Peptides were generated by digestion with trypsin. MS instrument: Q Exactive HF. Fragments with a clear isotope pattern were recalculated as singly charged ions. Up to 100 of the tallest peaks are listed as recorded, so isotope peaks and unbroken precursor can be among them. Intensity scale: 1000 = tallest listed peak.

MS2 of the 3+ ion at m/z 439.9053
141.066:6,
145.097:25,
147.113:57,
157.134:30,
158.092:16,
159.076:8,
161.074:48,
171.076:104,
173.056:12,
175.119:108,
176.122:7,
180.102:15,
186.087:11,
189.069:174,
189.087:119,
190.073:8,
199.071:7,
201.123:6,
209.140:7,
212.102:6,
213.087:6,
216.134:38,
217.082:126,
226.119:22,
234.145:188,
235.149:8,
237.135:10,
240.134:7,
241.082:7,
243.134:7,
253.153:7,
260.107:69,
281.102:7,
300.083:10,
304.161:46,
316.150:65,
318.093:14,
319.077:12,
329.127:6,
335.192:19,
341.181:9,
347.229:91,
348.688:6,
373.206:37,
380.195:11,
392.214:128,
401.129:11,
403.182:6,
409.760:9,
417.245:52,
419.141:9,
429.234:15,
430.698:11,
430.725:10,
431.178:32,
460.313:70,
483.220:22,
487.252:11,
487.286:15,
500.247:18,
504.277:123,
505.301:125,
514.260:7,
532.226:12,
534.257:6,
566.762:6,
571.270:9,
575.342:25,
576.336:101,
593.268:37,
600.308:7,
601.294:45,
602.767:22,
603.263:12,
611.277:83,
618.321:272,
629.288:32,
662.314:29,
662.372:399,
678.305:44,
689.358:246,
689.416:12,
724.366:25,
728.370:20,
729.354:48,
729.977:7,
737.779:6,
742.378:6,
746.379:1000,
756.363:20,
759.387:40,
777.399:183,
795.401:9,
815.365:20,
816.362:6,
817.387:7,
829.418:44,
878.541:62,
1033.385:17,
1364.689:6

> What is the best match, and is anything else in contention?
EENKQIALGTSK (confidence 99%)

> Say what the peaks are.
147.113 -> y(1), 216.134 -> y(2)-H2O, 234.145 -> y(2), 235.149 -> y(2) isotope, 241.082 -> b(2)-H2O, 253.153 -> y(5)^2, 335.192 -> y(3), 392.214 -> y(4), 483.220 -> b(4)-H2O, 487.286 -> y(5)-H2O, 505.301 -> y(5), 576.336 -> y(6), 601.294 -> a(5), 611.277 -> b(5)-H2O, 629.288 -> b(5), 689.416 -> y(7), 724.366 -> b(6)-H2O, 742.378 -> b(6), 795.401 -> b(7)-H2O